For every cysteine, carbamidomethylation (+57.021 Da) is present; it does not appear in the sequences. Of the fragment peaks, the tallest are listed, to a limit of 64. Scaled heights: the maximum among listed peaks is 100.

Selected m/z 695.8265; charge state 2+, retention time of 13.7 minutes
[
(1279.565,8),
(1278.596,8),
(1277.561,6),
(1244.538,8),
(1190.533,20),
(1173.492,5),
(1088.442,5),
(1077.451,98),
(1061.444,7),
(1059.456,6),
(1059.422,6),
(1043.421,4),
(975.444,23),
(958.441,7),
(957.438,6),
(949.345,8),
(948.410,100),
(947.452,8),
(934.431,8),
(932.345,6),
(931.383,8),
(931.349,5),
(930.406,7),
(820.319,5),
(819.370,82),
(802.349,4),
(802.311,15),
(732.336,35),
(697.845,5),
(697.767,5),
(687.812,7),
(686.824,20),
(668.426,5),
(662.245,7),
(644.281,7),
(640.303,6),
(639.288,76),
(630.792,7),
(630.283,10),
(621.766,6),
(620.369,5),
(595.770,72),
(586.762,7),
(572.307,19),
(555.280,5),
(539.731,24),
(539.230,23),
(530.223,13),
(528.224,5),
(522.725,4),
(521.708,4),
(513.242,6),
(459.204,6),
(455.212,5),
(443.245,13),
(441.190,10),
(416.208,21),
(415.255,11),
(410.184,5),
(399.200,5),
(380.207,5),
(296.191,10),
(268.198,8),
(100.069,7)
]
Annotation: b3-18 (296.191); y7^2+ (410.184); y4 (416.208); b4 (443.245); internal SIEE (459.204); y9-18^2+ (530.223); y9^2+ (539.230); y9^2+ isotope (539.731); y5-17 (555.280); y5 (572.307); y10-18^2+ (586.762); y10^2+ (595.770); y11-18^2+ (630.283); y11^2+ (639.288); p-18^2+ (686.824); y6 (732.336); y7-17 (802.349); y7 (819.370); y8-18 (930.406); y8-17 (931.383); a8 (947.452); y8 (948.410); b8-18 (957.438); b8-18 isotope (958.441); b8 (975.444); y9 (1077.451); y10 (1190.533); b11 (1244.538); y11 (1277.561)
Potential peptides:
1. LSIEESCRPGDK	99%
Formula: C56H95N17O22S; Calculated monoisotopic mass: 1389.6558 Da; Explained intensity: 77%; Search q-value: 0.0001; Measured neutral mass: 1389.638 Da

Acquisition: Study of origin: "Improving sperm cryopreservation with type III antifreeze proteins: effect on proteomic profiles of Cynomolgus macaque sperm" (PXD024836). Sample details: organism: Macaca fascicularis; material: sperm. Peptides were produced with trypsin as the protease. Acquisition was done on timsTOF Pro.